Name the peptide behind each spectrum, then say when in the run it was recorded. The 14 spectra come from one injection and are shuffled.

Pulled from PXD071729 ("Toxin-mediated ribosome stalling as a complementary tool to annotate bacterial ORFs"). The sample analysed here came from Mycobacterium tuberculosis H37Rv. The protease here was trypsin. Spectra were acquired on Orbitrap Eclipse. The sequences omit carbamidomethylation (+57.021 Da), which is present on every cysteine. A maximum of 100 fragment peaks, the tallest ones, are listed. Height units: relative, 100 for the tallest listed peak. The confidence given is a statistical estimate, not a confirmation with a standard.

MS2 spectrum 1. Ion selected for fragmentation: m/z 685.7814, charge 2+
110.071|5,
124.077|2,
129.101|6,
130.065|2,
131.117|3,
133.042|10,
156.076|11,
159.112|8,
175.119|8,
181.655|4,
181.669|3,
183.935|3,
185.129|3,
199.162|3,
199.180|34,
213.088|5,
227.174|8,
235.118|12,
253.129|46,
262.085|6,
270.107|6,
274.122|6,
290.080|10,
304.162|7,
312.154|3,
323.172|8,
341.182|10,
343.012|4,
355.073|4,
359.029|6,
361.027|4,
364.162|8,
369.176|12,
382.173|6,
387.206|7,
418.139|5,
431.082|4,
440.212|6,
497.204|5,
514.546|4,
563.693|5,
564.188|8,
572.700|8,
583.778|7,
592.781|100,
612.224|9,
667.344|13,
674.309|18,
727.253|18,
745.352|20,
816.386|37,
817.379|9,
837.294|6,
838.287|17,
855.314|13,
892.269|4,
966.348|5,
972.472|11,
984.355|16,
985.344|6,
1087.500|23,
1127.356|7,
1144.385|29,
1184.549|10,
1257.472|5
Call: ILCEQDDDEPH
Estimated probability: 99%
Identified fragments: 110.071 is imm(H), 133.042 is imm(C(cam)), 156.076 is y1, 199.180 is a2, 227.174 is b2, 235.118 is y2-H2O, 253.129 is y2, 364.162 is y3-H2O, 382.173 is y3, 387.206 is b3, 418.139 is internal CEQ, 497.204 is y4, 563.693 is y9-H2O^2, 564.188 is y9-NH3^2, 572.700 is y9^2, 612.224 is y5, 727.253 is y6, 837.294 is y7-H2O, 838.287 is y7-NH3, 855.314 is y7, 966.348 is y8-H2O, 984.355 is y8, 1127.356 is y9-NH3, 1144.385 is y9, 1257.472 is y10
Retention time: 38.4 min

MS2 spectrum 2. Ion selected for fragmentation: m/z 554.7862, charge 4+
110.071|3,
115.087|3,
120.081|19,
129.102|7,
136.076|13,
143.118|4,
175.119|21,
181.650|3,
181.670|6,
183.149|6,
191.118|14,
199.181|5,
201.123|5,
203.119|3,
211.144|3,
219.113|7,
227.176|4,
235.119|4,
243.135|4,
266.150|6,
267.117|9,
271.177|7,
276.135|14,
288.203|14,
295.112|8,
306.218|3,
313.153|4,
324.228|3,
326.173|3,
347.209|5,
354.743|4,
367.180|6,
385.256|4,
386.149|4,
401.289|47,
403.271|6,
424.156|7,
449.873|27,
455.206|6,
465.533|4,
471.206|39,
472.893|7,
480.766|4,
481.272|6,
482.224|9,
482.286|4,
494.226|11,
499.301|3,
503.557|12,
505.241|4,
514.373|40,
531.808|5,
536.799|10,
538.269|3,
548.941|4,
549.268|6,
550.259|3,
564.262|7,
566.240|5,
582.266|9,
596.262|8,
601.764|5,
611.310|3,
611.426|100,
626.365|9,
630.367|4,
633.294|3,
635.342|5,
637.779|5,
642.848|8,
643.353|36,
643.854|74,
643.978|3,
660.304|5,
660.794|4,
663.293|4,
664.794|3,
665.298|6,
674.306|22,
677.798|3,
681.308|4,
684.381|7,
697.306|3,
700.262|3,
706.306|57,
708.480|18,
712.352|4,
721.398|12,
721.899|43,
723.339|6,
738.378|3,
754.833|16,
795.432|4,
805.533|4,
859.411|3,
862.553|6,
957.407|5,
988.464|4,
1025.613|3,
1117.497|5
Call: M[+15.9949]FEEFKEPHYGPPPLLLR
Estimated probability: 99%
Identified fragments: 110.071 is imm(H), 120.081 is imm(F), 136.076 is imm(Y), 175.119 is y1, 183.149 is internal PL-CO, 199.181 is internal LL-CO, 211.144 is internal PL, 227.176 is internal LL, 235.119 is internal PH, 267.117 is a2, 271.177 is y2-NH3, 288.203 is y2, 295.112 is b2, 306.218 is y5^2, 324.228 is internal PLL, 354.743 is y6^2, 401.289 is y3, 403.271 is y7^2, 424.156 is b3, 455.206 is internal PHYG, 471.206 is b11^3, 503.557 is b12^3, 514.373 is y4, 596.262 is b9^2, 611.426 is y5, 630.367 is y11^2, 677.798 is b10^2, 697.306 is b11-H2O^2, 700.262 is b5, 706.306 is b11^2, 708.480 is y6, 754.833 is b12^2, 805.533 is y7, 862.553 is y8, 957.407 is b7, 1025.613 is y9
Retention time: 92.7 min

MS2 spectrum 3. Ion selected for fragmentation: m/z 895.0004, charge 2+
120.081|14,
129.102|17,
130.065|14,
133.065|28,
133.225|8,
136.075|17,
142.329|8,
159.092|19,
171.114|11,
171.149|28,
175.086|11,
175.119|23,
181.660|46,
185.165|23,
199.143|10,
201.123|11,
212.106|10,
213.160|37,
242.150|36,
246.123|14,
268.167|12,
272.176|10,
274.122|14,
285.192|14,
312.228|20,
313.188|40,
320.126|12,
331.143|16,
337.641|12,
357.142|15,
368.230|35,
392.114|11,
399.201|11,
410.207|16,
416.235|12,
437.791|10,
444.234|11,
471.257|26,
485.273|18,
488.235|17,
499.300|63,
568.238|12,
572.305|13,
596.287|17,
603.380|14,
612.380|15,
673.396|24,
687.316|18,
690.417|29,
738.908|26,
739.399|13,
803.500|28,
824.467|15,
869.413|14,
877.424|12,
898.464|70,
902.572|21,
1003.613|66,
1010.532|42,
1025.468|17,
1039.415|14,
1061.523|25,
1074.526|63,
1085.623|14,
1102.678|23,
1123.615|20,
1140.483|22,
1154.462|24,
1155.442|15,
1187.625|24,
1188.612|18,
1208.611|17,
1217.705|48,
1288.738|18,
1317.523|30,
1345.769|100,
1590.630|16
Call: LGAAMGADVTVLSQSLKK
Estimated probability: 99%
Identified fragments: 129.102 is y1-H2O, 171.114 is b2, 242.150 is b3, 274.122 is internal AAM, 285.192 is a4, 313.188 is b4, 331.143 is internal GAAM, 416.235 is a5, 444.234 is b5, 603.380 is y5, 673.396 is y13^2, 687.316 is b8, 690.417 is y6, 738.908 is y14^2, 803.500 is y7, 869.413 is b10-H2O, 902.572 is y8, 1003.613 is y9, 1102.678 is y10, 1217.705 is y11, 1288.738 is y12, 1345.769 is y13
Retention time: 88.0 min

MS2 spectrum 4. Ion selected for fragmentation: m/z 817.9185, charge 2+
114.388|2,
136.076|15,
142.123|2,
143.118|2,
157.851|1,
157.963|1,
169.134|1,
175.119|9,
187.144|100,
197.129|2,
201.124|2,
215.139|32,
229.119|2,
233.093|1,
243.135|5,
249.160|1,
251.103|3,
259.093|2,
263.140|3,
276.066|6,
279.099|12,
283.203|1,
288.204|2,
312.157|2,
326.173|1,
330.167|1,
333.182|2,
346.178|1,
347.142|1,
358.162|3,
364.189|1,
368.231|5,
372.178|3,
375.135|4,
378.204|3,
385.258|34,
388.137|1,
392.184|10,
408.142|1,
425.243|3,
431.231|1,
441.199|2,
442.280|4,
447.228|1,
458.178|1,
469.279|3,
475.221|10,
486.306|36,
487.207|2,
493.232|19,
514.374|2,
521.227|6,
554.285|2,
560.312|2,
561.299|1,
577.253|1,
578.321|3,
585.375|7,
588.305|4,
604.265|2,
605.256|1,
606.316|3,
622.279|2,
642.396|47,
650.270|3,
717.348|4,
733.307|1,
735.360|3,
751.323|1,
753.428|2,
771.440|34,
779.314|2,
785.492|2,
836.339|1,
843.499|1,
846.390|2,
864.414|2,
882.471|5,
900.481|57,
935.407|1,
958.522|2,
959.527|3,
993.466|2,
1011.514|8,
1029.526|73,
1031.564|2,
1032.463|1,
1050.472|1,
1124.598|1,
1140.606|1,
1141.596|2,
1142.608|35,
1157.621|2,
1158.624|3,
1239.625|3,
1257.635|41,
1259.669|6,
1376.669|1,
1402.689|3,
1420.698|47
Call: TIYDLEEEGVTPLR
Estimated probability: 99%
Identified fragments: 136.076 is imm(Y), 175.119 is y1, 187.144 is a2, 197.129 is b2-H2O, 201.124 is internal VT, 215.139 is b2, 229.119 is internal DL, 243.135 is internal LE, 251.103 is internal YD-CO, 259.093 is internal EE, 279.099 is internal YD, 288.204 is y2, 358.162 is internal DLE, 368.231 is y3-NH3, 372.178 is internal LEE, 378.204 is b3, 385.258 is y3, 388.137 is internal EEE, 392.184 is internal IYD, 469.279 is y4-NH3, 475.221 is b4-H2O, 486.306 is y4, 487.207 is internal DLEE, 493.232 is b4, 521.227 is internal YDLE, 578.321 is a5, 585.375 is y5, 588.305 is b5-H2O, 606.316 is b5, 642.396 is y6, 717.348 is b6-H2O, 735.360 is b6, 753.428 is y7-H2O, 771.440 is y7, 846.390 is b7-H2O, 882.471 is y8-H2O, 900.481 is y8, 1011.514 is y9-H2O, 1029.526 is y9, 1032.463 is b9-H2O, 1050.472 is b9, 1124.598 is y10-H2O, 1142.608 is y10, 1239.625 is y11-H2O, 1257.635 is y11, 1402.689 is y12-H2O, 1420.698 is y12
Apparently also in the isolation window: CDVTQADDVDILIR (2+), giving 276.066 is b2, 375.135 is b3, 514.374 is y4, 843.499 is y7, 958.522 is y8, 1157.621 is y10
Retention time: 87.9 min

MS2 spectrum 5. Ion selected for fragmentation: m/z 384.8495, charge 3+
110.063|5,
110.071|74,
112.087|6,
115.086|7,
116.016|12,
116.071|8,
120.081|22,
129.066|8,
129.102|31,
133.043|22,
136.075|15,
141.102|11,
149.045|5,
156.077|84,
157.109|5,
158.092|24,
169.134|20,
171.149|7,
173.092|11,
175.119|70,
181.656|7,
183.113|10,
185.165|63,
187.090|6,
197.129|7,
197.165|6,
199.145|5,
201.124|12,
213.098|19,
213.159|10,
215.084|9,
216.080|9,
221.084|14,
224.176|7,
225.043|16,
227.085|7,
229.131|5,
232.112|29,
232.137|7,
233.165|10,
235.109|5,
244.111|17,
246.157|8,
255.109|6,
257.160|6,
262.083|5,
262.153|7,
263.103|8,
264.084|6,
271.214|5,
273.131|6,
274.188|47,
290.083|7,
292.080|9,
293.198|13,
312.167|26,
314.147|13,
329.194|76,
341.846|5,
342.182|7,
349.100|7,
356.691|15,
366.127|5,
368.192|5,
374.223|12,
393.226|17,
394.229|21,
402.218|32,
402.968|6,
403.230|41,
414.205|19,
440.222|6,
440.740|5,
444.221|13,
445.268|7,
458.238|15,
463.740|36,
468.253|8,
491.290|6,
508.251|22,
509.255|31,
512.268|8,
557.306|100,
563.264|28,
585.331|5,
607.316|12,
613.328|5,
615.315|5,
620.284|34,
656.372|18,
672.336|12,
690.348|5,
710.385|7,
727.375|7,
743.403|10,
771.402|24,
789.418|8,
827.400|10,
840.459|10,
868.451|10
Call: KICMGCEVR
Estimated probability: 99%
Identified fragments: 112.087 is imm(R-NH3), 133.043 is imm(C(cam)), 157.109 is y1-H2O, 158.092 is y1-NH3, 175.119 is y1, 224.176 is b2-H2O, 257.160 is y2-NH3, 273.131 is y4-H2O^2, 274.188 is y2, 374.223 is a3, 402.218 is b3, 403.230 is y3, 563.264 is y4, 620.284 is y5
Apparently also in the isolation window: LVVEPGR (2+), giving 213.159 is b2, 329.194 is y3, 458.238 is y4, 557.306 is y5, 656.372 is y6
Retention time: 38.4 min

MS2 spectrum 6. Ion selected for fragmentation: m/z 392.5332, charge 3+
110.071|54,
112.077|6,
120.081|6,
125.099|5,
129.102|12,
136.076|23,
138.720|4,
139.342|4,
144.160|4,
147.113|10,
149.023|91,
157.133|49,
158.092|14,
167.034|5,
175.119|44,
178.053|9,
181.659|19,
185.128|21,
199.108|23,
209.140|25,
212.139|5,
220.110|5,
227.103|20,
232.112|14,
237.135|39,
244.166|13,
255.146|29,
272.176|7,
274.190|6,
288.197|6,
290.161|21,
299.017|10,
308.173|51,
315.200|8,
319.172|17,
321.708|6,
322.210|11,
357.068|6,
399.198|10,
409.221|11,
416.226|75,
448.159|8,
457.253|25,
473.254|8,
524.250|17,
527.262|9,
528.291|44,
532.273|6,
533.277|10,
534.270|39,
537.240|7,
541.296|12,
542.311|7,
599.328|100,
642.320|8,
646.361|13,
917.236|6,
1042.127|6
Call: HVAPEPEPSGR
Estimated probability: 99%
Identified fragments: 110.071 is imm(H), 158.092 is y1-NH3, 175.119 is y1, 209.140 is a2, 237.135 is b2, 290.161 is b3-H2O, 308.173 is b3, 319.172 is y3, 399.198 is y4-NH3, 416.226 is y4, 527.262 is y5-H2O, 534.270 is b5, 642.320 is y6
Retention time: 25.2 min

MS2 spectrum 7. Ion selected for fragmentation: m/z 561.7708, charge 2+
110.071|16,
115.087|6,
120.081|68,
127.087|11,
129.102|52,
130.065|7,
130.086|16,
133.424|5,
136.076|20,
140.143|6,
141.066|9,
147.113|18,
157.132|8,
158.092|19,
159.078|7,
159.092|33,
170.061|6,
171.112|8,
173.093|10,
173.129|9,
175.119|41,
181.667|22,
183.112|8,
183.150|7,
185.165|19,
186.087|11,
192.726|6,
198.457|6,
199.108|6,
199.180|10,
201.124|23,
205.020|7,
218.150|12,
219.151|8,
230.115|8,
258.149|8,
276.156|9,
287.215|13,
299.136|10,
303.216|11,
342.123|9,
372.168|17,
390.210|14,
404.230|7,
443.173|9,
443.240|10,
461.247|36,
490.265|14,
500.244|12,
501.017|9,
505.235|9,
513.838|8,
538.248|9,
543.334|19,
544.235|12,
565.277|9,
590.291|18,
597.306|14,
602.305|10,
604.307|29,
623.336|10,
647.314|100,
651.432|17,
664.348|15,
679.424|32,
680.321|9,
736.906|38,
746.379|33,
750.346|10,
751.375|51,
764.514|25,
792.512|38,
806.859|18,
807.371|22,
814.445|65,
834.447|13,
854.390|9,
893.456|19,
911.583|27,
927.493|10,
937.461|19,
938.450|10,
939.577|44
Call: NAWFVDASGR
Estimated probability: 99%
Identified fragments: 120.081 is imm(F), 158.092 is a2, 159.092 is imm(W), 175.119 is y1, 186.087 is b2, 372.168 is b3, 390.210 is y4, 505.235 is y5, 604.307 is y6, 751.375 is y7, 937.461 is y8
Apparently also in the isolation window: VIGRPGVIFVGEGSAAR (3+), giving 461.247 is y5, 590.291 is y6, 647.314 is y7, 679.424 is b7, 746.379 is y8, 792.512 is b8, 893.456 is y9, 939.577 is b9
Retention time: 72.8 min

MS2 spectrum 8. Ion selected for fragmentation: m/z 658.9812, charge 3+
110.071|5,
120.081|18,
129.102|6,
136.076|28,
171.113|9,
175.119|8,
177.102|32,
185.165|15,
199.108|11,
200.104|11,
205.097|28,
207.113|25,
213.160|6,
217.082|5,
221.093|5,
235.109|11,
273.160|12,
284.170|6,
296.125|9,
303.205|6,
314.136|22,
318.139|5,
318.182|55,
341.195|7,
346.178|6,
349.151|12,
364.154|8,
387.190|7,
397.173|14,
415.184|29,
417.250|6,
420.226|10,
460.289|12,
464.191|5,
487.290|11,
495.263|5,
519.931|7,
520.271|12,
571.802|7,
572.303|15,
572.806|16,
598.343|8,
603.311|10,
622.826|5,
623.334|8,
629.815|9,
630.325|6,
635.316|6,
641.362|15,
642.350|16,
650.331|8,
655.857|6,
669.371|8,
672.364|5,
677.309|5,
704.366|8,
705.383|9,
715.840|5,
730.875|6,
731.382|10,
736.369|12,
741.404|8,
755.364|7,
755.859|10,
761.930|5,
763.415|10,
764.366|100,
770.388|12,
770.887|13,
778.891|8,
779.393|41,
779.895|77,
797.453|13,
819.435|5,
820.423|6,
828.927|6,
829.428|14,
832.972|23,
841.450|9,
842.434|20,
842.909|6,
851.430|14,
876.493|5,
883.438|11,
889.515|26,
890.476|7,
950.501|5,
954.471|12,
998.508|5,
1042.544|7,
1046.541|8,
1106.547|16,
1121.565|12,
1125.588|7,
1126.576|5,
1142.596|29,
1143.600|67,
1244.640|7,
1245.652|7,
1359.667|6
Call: AGYGVPGDHGNVFEDLTAR
Estimated probability: 99%
Identified fragments: 110.071 is imm(H), 120.081 is imm(F), 136.076 is imm(Y), 175.119 is y1, 349.151 is b4, 460.289 is y4, 629.815 is y11^2, 704.366 is y6, 715.840 is y13^2, 755.364 is y14-H2O^2, 755.859 is y14-NH3^2, 764.366 is y14^2, 851.430 is y7, 950.501 is y8, 1046.541 is y9-H2O, 1121.565 is y10
Apparently also in the isolation window: GFIVPTDTPGFTANTIGHK (3+), giving 205.097 is b2, 318.182 is b3, 341.195 is y3, 417.250 is b4, 669.371 is y6, 1142.596 is y11
Retention time: 89.1 min

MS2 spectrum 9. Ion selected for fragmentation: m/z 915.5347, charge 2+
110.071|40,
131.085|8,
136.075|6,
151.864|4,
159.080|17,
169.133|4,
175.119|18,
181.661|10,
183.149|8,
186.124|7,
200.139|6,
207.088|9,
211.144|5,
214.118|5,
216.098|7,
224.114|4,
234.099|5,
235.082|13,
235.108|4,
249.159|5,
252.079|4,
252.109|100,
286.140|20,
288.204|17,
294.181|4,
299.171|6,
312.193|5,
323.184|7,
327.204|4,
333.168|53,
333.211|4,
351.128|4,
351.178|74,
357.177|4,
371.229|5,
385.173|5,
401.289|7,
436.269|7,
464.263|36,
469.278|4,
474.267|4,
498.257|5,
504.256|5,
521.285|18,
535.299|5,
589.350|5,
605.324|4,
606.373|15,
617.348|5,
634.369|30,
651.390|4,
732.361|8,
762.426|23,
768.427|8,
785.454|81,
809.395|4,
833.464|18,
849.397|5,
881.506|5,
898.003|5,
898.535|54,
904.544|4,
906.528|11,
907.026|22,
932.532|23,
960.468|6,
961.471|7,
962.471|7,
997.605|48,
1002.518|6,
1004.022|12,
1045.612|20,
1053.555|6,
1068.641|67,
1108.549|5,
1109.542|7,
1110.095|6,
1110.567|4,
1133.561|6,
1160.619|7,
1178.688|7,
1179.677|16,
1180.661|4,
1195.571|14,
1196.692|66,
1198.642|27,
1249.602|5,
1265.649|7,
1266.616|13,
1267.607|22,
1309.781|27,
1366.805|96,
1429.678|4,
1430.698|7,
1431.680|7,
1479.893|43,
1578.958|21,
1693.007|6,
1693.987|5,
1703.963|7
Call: HNVLGLQAVLPTGEIIR
Estimated probability: 99%
Identified fragments: 110.071 is imm(H), 175.119 is y1, 183.149 is internal LP-CO, 186.124 is internal NV-CO, 211.144 is internal LP, 214.118 is internal NV, 224.114 is a2, 234.099 is b2-H2O, 235.082 is b2-NH3, 252.109 is b2, 288.204 is y2, 294.181 is internal LPT-H2O, 299.171 is internal GLQ, 312.193 is internal LPT, 323.184 is a3, 327.204 is internal NVL, 333.168 is b3-H2O, 351.178 is b3, 385.173 is internal PTGE, 401.289 is y3, 436.269 is a4, 464.263 is b4, 498.257 is internal PTGEI, 504.256 is b5-NH3, 521.285 is b5, 606.373 is a6, 617.348 is b6-NH3, 634.369 is b6, 762.426 is b7, 768.427 is y7-NH3, 785.454 is y7, 833.464 is b8, 881.506 is y8-NH3, 898.535 is y8, 904.544 is a9, 906.528 is prec-H2O^2, 907.026 is prec-NH3^2, 932.532 is b9, 997.605 is y9, 1045.612 is b10, 1068.641 is y10, 1178.688 is y11-H2O, 1179.677 is y11-NH3, 1196.692 is y11, 1309.781 is y12, 1366.805 is y13, 1479.893 is y14, 1578.958 is y15, 1693.007 is y16
Retention time: 99.8 min

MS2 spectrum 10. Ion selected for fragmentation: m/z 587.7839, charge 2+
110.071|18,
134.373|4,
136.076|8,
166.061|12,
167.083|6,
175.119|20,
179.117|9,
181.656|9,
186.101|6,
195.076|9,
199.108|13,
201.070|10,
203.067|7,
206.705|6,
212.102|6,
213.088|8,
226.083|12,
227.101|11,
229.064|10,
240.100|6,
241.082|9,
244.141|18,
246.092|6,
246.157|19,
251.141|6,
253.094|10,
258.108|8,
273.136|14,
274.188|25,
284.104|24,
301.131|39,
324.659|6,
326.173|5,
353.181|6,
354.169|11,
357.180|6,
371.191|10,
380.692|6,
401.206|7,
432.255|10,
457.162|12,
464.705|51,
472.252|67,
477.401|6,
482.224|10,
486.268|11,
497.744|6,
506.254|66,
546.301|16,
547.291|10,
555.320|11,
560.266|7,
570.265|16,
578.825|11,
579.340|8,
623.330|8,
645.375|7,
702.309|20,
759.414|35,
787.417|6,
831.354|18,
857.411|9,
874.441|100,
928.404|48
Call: YHDNVNGSLR
Estimated probability: 99%
Identified fragments: 110.071 is imm(H), 136.076 is imm(Y), 175.119 is y1, 273.136 is a2, 301.131 is b2, 432.255 is y4, 497.744 is y9-NH3^2, 506.254 is y9^2, 546.301 is y5, 645.375 is y6, 759.414 is y7, 857.411 is y8-NH3, 874.441 is y8
Retention time: 31.1 min

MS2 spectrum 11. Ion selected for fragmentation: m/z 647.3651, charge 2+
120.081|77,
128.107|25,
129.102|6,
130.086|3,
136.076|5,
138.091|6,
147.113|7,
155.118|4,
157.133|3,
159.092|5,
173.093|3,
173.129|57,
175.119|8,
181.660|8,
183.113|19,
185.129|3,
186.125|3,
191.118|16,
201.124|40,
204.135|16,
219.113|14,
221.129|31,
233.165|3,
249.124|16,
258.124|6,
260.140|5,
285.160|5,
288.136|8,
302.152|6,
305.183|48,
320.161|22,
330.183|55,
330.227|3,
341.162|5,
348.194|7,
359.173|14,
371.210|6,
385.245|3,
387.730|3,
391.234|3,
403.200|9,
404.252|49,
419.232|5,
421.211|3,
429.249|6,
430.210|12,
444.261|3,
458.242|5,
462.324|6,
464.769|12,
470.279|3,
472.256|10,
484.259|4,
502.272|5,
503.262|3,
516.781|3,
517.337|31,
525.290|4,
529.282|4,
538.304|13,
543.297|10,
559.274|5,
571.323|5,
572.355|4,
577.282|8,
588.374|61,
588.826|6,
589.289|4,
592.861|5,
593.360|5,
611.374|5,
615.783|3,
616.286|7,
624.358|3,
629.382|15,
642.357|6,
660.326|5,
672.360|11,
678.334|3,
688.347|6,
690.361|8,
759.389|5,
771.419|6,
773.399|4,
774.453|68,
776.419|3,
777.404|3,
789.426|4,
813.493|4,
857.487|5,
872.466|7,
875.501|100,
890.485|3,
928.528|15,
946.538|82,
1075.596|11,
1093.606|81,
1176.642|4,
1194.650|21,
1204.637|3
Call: VTFATWAIVTGK
Estimated probability: 99%
Identified fragments: 120.081 is imm(F), 129.102 is y1-H2O, 130.086 is y1-NH3, 147.113 is y1, 157.133 is internal AI-CO, 159.092 is imm(W), 173.093 is internal AT, 173.129 is a2, 183.113 is b2-H2O, 185.129 is internal AI, 186.125 is y2-H2O, 191.118 is internal FA-CO, 201.124 is b2, 204.135 is y2, 219.113 is internal FA, 221.129 is internal TF-CO, 249.124 is internal TF, 258.124 is internal WA, 260.140 is internal TW-CO, 288.136 is internal TW, 302.152 is internal TFA-H2O, 305.183 is y3, 320.161 is internal TFA, 330.183 is b3-H2O, 341.162 is internal ATW-H2O, 348.194 is b3, 359.173 is internal ATW, 371.210 is internal WAI, 385.245 is internal AIVT, 387.730 is y7^2, 391.234 is a4, 404.252 is y4, 419.232 is b4, 421.211 is internal TFAT, 429.249 is y8-H2O^2, 430.210 is internal ATWA, 464.769 is y9-H2O^2, 470.279 is internal WAIV, 472.256 is internal TWAI, 502.272 is b5-H2O, 517.337 is y5, 538.304 is y10-H2O^2, 588.374 is y6, 588.826 is y11-H2O^2, 688.347 is b6-H2O, 759.389 is b7-H2O, 774.453 is y7, 777.404 is b7, 857.487 is y8-H2O, 872.466 is b8-H2O, 875.501 is y8, 890.485 is b8, 928.528 is y9-H2O, 946.538 is y9, 1075.596 is y10-H2O, 1093.606 is y10, 1176.642 is y11-H2O, 1194.650 is y11
Retention time: 98.3 min

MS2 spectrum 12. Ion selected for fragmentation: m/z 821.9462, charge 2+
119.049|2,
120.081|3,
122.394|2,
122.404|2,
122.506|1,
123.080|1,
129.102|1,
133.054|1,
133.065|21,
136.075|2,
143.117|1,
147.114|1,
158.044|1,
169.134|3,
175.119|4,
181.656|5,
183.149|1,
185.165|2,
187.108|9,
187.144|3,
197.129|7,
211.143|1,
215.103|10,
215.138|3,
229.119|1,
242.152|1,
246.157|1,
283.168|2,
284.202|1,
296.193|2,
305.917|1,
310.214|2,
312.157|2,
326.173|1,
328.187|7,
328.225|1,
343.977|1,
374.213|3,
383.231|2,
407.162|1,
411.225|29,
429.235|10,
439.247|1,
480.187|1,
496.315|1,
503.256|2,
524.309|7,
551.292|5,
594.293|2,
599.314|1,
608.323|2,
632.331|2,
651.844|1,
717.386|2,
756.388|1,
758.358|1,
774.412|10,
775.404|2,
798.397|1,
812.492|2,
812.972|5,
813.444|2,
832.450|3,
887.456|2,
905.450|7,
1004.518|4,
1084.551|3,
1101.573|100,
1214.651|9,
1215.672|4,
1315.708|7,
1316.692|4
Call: DVLTLPVMGTIEAGAR
Estimated probability: 99%
Identified fragments: 169.134 is internal PV-CO, 175.119 is y1, 183.149 is internal LP-CO, 187.108 is a2, 187.144 is internal LT-CO, 197.129 is internal PV, 211.143 is internal LP, 215.103 is b2, 215.138 is internal LT, 246.157 is y2, 310.214 is internal LPV, 328.187 is b3, 328.225 is internal LTL, 374.213 is y4, 411.225 is b4-H2O, 429.235 is b4, 503.256 is y5, 524.309 is b5-H2O, 551.292 is y11^2, 599.314 is y6-NH3, 717.386 is y7, 774.412 is y8, 905.450 is y9, 1004.518 is y10, 1084.551 is y11-NH3, 1101.573 is y11, 1214.651 is y12, 1315.708 is y13
Retention time: 104.6 min

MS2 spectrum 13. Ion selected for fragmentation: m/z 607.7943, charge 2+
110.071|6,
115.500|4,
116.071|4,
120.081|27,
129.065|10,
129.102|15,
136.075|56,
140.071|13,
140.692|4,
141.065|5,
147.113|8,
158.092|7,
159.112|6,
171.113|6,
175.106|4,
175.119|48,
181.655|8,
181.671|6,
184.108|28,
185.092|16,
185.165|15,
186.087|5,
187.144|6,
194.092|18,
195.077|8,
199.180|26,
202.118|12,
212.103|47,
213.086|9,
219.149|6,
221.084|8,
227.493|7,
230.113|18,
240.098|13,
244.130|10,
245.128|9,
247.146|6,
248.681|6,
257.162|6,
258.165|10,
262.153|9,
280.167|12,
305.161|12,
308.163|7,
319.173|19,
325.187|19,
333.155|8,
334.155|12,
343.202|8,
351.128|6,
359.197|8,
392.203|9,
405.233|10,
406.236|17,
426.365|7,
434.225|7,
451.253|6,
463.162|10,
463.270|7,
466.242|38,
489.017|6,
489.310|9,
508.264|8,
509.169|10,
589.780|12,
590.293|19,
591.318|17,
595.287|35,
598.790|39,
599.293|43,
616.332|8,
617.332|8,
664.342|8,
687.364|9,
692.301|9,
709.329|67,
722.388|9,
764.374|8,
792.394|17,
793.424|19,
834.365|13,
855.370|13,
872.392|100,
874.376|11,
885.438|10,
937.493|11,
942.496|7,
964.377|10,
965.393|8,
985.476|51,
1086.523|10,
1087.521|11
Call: QTIYNEFGSR
Estimated probability: 99%
Identified fragments: 120.081 is imm(F), 136.075 is imm(Y), 158.092 is y1-NH3, 175.119 is y1, 202.118 is a2, 212.103 is b2-H2O, 213.086 is b2-NH3, 230.113 is b2, 245.128 is y2-NH3, 262.153 is y2, 319.173 is y3, 325.187 is b3-H2O, 343.202 is b3, 466.242 is y4, 595.287 is y5, 598.790 is prec-H2O^2, 599.293 is prec-H2O^2 iso1, 692.301 is y6-NH3, 709.329 is y6, 855.370 is y7-NH3, 872.392 is y7, 985.476 is y8, 1086.523 is y9, 1087.521 is y9 iso1
Retention time: 61.6 min

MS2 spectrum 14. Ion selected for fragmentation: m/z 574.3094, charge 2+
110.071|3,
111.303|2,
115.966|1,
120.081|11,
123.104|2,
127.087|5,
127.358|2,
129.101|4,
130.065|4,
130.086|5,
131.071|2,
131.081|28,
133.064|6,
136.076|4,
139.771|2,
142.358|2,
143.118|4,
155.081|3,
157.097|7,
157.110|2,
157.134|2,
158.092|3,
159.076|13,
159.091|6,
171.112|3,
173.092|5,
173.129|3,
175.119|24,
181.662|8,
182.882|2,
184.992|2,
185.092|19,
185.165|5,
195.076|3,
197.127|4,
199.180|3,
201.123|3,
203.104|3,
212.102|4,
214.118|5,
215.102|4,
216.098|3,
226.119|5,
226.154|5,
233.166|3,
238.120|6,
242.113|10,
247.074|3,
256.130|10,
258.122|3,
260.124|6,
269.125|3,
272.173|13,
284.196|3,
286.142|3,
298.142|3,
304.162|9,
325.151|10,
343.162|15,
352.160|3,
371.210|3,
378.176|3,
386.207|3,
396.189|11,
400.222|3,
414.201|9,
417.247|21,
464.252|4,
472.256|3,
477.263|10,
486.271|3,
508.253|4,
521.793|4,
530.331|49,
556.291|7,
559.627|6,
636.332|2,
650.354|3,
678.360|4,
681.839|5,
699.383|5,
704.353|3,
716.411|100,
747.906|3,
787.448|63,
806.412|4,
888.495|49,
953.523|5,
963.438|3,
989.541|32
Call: SATTAWLIER
Estimated probability: 99%
Identified fragments: 131.081 is a2, 155.081 is internal AT-H2O, 157.110 is y1-H2O, 158.092 is y1-NH3, 159.076 is b2, 159.091 is imm(W), 173.092 is internal AT, 175.119 is y1, 185.092 is internal TT-H2O, 203.104 is internal TT, 242.113 is b3-H2O, 258.122 is internal AW, 260.124 is b3, 304.162 is y2, 343.162 is b4-H2O, 371.210 is internal AWL, 400.222 is y3-NH3, 414.201 is b5-H2O, 417.247 is y3, 472.256 is internal TAWL, 486.271 is y8-H2O^2, 521.793 is y9-H2O^2, 530.331 is y4, 699.383 is y5-NH3, 716.411 is y5, 787.448 is y6, 888.495 is y7, 989.541 is y8
Retention time: 79.4 min